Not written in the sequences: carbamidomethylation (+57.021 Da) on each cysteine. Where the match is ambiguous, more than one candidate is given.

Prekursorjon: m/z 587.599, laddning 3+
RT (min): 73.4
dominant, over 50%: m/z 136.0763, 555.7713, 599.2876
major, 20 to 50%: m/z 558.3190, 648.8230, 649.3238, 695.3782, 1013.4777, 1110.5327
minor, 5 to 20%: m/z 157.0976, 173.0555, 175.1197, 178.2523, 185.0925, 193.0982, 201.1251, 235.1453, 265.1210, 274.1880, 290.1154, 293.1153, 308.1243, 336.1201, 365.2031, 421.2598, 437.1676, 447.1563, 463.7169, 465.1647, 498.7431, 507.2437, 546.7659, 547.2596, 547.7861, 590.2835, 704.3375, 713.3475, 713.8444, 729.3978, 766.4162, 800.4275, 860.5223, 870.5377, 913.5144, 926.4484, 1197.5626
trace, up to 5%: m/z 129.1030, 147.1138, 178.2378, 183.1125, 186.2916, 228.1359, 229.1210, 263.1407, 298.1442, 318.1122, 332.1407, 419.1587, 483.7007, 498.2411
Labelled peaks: y1+ at 175.1197 | y2+ at 274.1880 | y3+ at 421.2598 | y4+ at 558.3190 | y5+ at 695.3782 | y6+ at 766.4162 | y7+ at 926.4484 | y8+ at 1013.4777 | y8++ at 507.2437 | y9+ at 1110.5327 | y9++ at 555.7713 | y10+ at 1197.5626 | y10++ at 599.2876 | y11++ at 648.8230 | y12++ at 713.3475 | b2+ at 173.0555 | b3+ at 336.1201 | b4+ at 465.1647 | y8-H2O++ at 498.2411 | y9-H2O++ at 546.7659 | y9-NH3++ at 547.2596 | y10-H2O++ at 590.2835 | y12-H2O++ at 704.3375 | b3-H2O+ at 318.1122 | b4-H2O+ at 447.1563 | a3+ at 308.1243 | a4+ at 437.1676 | internal-SP-CO at 157.0976 | internal-SP at 185.0925 | internal-EV-CO at 201.1251 | internal-EV at 229.1210 | internal-YE-CO at 265.1210 | internal-YE at 293.1153 | imm Y at 136.0763 | y11++ 13C at 649.3238 | y12++ 13C at 713.8444
Peptide candidates:
1) N[+0.9840]GYEVSPSCAHHFVR 98%
Mods: deamidation on N1 | Formula: C76H109N23O24S | Explained intensity: 82% | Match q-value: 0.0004 | Protein: Proteasome subunit beta type-2 (pbs-4, P91477) | Species: Caenorhabditis elegans | Precursor neutral mass: 1759.775 Da | Residues the ladder does not order: N1-G2

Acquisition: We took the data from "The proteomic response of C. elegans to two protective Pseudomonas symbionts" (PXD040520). The sample originates from Caenorhabditis elegans. Recorded for this sample: material: whole body; genotype: wild type; treatment: Pseudomonas lurida MYb11; time: 12 h post L4 (young adult); medium: peptone-free medium plates. Digestion of the proteins employed trypsin. Note that the data were acquired on Orbitrap Fusion Lumos with HCD fragmentation.